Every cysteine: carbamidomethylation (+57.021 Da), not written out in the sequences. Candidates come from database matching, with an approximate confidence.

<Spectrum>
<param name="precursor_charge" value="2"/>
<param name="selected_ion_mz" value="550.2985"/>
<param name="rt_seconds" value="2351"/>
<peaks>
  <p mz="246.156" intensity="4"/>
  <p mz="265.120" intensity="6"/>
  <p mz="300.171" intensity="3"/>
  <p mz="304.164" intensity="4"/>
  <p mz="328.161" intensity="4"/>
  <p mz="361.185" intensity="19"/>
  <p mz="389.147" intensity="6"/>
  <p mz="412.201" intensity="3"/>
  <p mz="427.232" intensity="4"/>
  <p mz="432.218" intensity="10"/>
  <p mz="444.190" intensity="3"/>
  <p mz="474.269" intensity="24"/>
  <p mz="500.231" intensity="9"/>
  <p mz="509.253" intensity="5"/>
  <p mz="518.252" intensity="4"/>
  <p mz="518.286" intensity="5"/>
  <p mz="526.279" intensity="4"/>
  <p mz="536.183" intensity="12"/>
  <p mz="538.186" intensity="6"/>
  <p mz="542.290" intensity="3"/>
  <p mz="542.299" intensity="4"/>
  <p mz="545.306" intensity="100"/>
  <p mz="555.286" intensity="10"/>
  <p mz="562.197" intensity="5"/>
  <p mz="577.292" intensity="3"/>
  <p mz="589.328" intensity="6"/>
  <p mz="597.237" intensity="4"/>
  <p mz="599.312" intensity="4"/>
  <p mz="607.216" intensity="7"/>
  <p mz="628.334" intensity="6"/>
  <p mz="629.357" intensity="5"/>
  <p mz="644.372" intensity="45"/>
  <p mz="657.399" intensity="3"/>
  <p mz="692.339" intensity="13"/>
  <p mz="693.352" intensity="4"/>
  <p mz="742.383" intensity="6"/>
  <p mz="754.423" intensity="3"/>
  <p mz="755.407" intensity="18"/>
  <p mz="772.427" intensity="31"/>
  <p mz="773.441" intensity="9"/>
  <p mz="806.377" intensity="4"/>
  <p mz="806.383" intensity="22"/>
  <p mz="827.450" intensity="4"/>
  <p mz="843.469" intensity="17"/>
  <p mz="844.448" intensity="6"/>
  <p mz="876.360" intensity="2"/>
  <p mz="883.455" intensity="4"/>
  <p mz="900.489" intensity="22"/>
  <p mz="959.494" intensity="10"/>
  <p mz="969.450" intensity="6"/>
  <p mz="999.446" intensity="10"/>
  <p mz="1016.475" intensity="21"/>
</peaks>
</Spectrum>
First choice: GAAGAQVIADAR
How sure: high
Modifications: none; Elemental formula: C45H78N16O16; Precursor error: +3.9 ppm; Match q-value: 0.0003; Measured neutral mass: 1098.582 Da; Order not fixed by the main ion series: G1-A3, A11-R12
Annotated peaks: 246.156 (y2), 328.161 (b5), 361.185 (y3), 432.218 (y4), 545.306 (y5), 555.286 (b7), 644.372 (y6), 754.423 (y7-H2O), 755.407 (y7-NH3), 772.427 (y7), 843.469 (y8), 883.455 (y9-NH3), 900.489 (y9)

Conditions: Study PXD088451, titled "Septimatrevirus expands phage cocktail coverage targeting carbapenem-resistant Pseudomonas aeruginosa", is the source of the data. Digested with trypsin. Spectra from timsTOF HT.